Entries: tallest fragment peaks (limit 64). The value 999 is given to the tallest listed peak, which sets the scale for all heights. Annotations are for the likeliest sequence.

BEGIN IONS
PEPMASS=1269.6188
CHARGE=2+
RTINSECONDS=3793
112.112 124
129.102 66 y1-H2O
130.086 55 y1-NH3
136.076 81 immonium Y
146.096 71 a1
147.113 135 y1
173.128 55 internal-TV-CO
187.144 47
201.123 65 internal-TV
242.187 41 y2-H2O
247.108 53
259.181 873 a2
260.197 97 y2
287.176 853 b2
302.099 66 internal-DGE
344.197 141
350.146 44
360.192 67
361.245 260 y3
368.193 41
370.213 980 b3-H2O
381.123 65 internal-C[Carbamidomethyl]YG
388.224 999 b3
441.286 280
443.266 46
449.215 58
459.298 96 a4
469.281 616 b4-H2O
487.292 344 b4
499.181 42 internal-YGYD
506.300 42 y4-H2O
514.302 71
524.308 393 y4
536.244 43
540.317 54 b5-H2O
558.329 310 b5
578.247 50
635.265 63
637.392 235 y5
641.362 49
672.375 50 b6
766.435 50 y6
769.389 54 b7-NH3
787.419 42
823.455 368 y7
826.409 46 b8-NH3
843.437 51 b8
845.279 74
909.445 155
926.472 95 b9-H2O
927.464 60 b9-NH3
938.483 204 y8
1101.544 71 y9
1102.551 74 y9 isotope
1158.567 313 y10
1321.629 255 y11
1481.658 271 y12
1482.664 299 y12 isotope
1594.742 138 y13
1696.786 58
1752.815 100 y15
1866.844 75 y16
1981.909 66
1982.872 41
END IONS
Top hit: [Delta:H(2)C(2)]-FLTVANNGTLC[Carbamidomethyl]YGYDGEIYTLK, probability 80%; else another sequence or form, probability 20%

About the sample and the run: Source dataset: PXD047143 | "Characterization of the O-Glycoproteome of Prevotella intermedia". The specimen is from Prevotella intermedia ATCC 25611 = DSM 20706. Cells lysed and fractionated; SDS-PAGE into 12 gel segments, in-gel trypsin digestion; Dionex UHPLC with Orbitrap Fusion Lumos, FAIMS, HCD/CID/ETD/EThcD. Sample details: strain: ATCC 25611. The peptides come from proteins digested with trypsin. The instrument in this experiment was Orbitrap Fusion Lumos.